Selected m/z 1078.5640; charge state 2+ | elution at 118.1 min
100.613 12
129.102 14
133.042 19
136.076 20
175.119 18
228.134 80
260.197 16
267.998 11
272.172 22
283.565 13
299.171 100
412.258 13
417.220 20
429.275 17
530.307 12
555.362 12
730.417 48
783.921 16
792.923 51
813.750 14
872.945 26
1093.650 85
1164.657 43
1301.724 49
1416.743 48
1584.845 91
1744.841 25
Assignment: NLALC(cam)PAN(deam)HAPLQEAAVIPR
Match probability: 98%
Close rivals: none
Modified residues: carbamidomethylation on C5 and deamidation on N8
Molecular formula: C94H154N28O28S
Error: -3.4 ppm
Matched intensity: 75%
Backbone bonds with an ion: 11 of 19
Source protein: Junction plakoglobin (JUP, P14923)
Position in protein: 507-526
Taxon: Homo sapiens
Order taken from the database: N1-L2, P6-A7, P11-A15, A16-I18
Assigned peaks:
100.613 12 unassigned
129.102 14 unassigned
133.042 19 immonium C(cam)
136.076 20 unassigned
175.119 18 y1
228.134 80 b2
260.197 16 unassigned
267.998 11 unassigned
272.172 22 y2
283.565 13 unassigned
299.171 100 b3
412.258 13 b4
417.220 20 unassigned
429.275 17 unassigned
530.307 12 unassigned
555.362 12 y5
730.417 48 unassigned
783.921 16 y15-H2O++
792.923 51 y15++
813.750 14 unassigned
872.945 26 y16++
1093.650 85 y10
1164.657 43 y11
1301.724 49 y12
1416.743 48 y13
1584.845 91 y15
1744.841 25 unassigned

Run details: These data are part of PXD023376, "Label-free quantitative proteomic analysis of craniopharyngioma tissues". Material from Homo sapiens was analysed. Recorded for this sample: material: tumor tissue; clinical group: papillary craniopharyngioma. Enzyme: trypsin. Acquisition: HCD on Q Exactive Plus.